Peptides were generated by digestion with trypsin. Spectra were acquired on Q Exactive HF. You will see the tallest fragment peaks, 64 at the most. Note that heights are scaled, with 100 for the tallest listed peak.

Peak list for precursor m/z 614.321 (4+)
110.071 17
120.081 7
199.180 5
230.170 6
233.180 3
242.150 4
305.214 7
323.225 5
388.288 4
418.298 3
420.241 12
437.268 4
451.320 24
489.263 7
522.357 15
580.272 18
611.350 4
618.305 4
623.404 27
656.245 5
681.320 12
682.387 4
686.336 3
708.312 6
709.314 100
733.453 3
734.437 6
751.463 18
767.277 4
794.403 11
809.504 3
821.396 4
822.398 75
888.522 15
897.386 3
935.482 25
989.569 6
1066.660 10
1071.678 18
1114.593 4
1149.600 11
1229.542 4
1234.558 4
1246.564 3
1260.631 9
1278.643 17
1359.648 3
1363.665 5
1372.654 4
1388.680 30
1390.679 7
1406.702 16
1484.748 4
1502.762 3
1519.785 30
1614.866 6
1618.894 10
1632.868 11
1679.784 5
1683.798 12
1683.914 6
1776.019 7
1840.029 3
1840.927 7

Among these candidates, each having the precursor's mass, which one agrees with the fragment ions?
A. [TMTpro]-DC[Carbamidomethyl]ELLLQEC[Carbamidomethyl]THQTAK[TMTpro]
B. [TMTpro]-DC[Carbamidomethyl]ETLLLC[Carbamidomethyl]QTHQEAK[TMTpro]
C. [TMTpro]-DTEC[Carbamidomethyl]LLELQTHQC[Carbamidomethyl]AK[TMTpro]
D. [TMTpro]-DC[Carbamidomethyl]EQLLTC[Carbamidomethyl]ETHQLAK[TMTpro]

Selected: A, [TMTpro]-DC[Carbamidomethyl]ELLLQEC[Carbamidomethyl]THQTAK[TMTpro]. Counting the matched b and y ions gives 16 for A, 6 for B, 6 for C and 5 for D.

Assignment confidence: very high, 99%
Annotation:
110.071 → imm. H
242.150 → int LQ
305.214 → intact tag
420.241 → b1
451.320 → y1
522.357 → y2
580.272 → b2
623.404 → y3
681.320 → a3
709.314 → b3
733.453 → y4-H2O
734.437 → y4-NH3
751.463 → y4
794.403 → a4
822.398 → b4
888.522 → y5
935.482 → b5
989.569 → y6
1149.600 → y7
1260.631 → y8-H2O
1278.643 → y8
1388.680 → y9-H2O
1406.702 → y9
1502.762 → y10-NH3
1519.785 → y10
1614.866 → y11-H2O
1632.868 → y11